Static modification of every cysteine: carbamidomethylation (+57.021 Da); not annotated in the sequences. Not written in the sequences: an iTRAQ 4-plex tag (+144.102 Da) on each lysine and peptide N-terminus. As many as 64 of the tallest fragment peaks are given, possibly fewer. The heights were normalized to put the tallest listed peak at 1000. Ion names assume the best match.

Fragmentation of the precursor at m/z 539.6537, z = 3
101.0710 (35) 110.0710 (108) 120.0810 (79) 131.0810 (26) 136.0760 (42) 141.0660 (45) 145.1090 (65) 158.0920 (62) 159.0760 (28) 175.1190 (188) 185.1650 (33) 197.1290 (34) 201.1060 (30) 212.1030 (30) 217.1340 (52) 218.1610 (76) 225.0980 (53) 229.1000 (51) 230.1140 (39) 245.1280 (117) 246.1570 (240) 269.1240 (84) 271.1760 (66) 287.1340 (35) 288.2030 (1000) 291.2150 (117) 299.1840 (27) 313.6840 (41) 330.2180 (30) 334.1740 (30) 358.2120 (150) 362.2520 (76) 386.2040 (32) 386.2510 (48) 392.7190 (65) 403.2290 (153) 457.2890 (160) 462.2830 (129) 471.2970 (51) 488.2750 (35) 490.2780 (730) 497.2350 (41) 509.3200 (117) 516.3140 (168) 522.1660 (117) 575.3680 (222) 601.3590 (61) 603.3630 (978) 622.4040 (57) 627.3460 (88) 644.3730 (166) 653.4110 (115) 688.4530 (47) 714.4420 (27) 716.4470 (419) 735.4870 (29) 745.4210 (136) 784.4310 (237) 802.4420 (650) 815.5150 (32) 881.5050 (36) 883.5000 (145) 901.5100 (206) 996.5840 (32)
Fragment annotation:
  175.1190 y1
  288.2030 y2
  403.2290 y3
  516.3140 y4
  644.3730 y5
  745.4210 y6
  802.4420 y7
  901.5100 y8
  246.1570 b1
  490.2780 b3
  603.3630 b4
  716.4470 b5
  815.5150 b6
  158.0920 y1-NH3
  271.1760 y2-NH3
  386.2040 y3-NH3
  627.3460 y5-NH3
  313.6840 y5-H2O²⁺
  784.4310 y7-H2O
  392.7190 y7-H2O²⁺
  883.5000 y8-H2O
  996.5840 y9-H2O
  218.1610 a1
  462.2830 a3
  575.3680 a4
  688.4530 a5
  131.0810 GT-CO internal
  141.0660 GT-H2O internal
  159.0760 GT internal
  212.1030 TQ-H2O internal
  217.1340 PF-CO internal
  230.1140 TQ internal
  245.1280 PF internal
  269.1240 GTQ-H2O internal
  287.1340 GTQ internal
  358.2120 PFL internal
  471.2970 PFLL internal
  101.0710 Q immonium
  120.0810 F immonium
  145.1090 whole tag
Proposed sequence: TPFLLVGTQIDLR, 0.99
Modified residues: only the fixed ones | Molecular formula: C72[13C]3H125N18[15N]O20 | Calculated mass: 1615.9419 Da | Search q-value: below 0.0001 | Residues whose order the peaks leave open: P2-F3

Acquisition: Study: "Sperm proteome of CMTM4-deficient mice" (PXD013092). Sample source (organism): Mus musculus. Conditions of this sample: material: sperm; itraq mix: Cmtm4 knockout and wild type. Enzyme: trypsin. Mass spectrometer: Q Exactive.